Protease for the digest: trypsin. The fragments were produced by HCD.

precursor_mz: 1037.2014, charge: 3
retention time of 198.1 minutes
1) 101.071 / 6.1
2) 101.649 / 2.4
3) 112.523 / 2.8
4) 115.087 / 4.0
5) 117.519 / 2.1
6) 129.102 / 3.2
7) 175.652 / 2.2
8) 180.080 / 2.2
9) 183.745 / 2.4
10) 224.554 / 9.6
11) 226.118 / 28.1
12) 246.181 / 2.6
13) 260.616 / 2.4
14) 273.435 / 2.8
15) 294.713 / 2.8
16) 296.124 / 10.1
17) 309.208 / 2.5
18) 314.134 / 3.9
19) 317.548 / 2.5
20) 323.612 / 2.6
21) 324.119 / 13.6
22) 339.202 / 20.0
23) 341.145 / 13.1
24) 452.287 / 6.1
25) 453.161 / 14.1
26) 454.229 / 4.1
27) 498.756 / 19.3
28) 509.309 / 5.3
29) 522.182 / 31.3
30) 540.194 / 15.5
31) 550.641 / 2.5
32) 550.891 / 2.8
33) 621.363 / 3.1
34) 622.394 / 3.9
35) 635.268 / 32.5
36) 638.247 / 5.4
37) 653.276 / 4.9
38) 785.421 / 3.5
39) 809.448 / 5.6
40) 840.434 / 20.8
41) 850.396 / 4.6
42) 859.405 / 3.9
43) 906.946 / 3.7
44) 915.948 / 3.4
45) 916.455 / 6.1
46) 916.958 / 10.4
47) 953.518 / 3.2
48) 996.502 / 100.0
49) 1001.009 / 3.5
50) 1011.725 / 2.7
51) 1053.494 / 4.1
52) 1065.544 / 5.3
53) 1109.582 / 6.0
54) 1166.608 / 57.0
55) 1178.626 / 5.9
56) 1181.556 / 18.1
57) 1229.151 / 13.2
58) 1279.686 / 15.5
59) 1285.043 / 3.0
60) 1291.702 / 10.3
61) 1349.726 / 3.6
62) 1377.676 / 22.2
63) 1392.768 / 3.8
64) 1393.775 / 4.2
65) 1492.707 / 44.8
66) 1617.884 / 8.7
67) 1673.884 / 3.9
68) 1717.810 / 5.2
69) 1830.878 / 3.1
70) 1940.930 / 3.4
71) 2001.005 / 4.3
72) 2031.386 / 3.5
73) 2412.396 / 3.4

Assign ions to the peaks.
* 246.181 = y2 +VK
* 621.363 = y5 +FDI
* 996.502 = y8 +PDY
* 498.756 = y8^2
* 1109.582 = y9 +I
* 1166.608 = y10 +G
* 1279.686 = y11 +L
* 1392.768 = y12 +L
* 1617.884 = y14 +PQ
* 809.448 = y14^2
* 1229.151 = y21^2
* 324.119 = b3 +[Gln->pyro-Glu]-QDP
* 453.161 = b4 +E
* 540.194 = b5 +S
* 653.276 = b6 +L
* 1053.494 = b9 +PFR
* 1181.556 = b10 +Q
* 1377.676 = b12 +PV
* 1492.707 = b13 +D
* 1717.810 = b15 +PQ
* 859.405 = b15^2
* 1830.878 = b16 +L
* 915.948 = b16^2
* 2001.005 = b18 +LG
* 1001.009 = b18^2
* 129.102 = y1-H2O
* 522.182 = b5-H2O
* 635.268 = b6-H2O
* 850.396 = b15-H2O^2
* 906.946 = b16-H2O^2
* 296.124 = a3
* 226.118 = int. QP
* 314.134 = int. PES
* 339.202 = int. PQL
* 341.145 = int. DPQ
* 452.287 = int. PQLL
* 454.229 = int. DPQL
* 509.309 = int. PQLLG
* 622.394 = int. PQLLGI
* 638.247 = int. PDYFD
* 101.071 = imm(Q)
* 916.455 = b16^2 13C
* 916.958 = b16^2 13C2
* 1393.775 = y12 13C

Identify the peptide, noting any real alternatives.
[Gln->pyro-Glu]-QDPESLPFRQPVDPQLLGIPDYFDIVK [0.99]

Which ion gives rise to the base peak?
The ion y8 accounts for m/z 996.502: the last 8 residues (PDYFDIVK), charge 1+.

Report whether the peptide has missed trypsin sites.
The number of missed sites is 1: after R9.